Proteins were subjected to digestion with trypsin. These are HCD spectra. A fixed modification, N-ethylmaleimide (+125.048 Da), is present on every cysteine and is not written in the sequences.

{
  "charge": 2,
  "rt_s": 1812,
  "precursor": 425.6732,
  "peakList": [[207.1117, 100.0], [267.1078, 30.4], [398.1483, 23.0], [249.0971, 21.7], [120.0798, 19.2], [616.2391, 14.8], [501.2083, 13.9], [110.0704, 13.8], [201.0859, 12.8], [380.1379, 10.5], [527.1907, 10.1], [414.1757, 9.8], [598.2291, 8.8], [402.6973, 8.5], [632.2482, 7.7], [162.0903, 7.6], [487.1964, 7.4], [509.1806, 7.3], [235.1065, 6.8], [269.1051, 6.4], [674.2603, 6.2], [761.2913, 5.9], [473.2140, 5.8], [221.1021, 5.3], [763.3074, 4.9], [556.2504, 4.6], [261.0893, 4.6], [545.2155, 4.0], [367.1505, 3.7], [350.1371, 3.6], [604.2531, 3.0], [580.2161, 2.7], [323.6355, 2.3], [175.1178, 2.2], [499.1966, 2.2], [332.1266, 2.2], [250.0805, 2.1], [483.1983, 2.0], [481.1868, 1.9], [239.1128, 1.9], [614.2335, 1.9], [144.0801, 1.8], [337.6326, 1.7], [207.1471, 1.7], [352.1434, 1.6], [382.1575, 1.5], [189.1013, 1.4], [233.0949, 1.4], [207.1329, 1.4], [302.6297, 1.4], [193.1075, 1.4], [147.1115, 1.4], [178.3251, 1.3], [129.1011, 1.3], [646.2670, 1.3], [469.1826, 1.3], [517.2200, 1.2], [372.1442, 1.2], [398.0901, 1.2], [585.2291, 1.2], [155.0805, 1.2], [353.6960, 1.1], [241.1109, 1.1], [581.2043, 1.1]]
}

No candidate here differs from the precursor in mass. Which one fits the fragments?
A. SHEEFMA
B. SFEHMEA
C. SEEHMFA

Choice B, SFEHMEA. Counting the matched b and y ions gives 3 for A, 9 for B and 4 for C.

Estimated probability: 0.99
Ions assigned:
207.1117 → a2
267.1078 → internal-EH
398.1483 → internal-EHM
249.0971 → internal-EH-H2O
120.0798 → F immonium
616.2391 → y5
501.2083 → b4
110.0704 → H immonium
201.0859 → y2-H2O
380.1379 → internal-EHM-H2O
527.1907 → internal-EHME
414.1757 → internal-FEH
598.2291 → y5-H2O
632.2482 → b5
487.1964 → y4
235.1065 → b2
269.1051 → internal-HM
761.2913 → b6
473.2140 → a4
763.3074 → y6
261.0893 → internal-ME
545.2155 → internal-FEHM
350.1371 → y3
604.2531 → a5
332.1266 → y3-H2O
483.1983 → b4-H2O
239.1128 → internal-EH-CO
614.2335 → b5-H2O
382.1575 → y6^2+
233.0949 → internal-ME-CO
469.1826 → y4-H2O
372.1442 → b6-H2O^2+
241.1109 → internal-HM-CO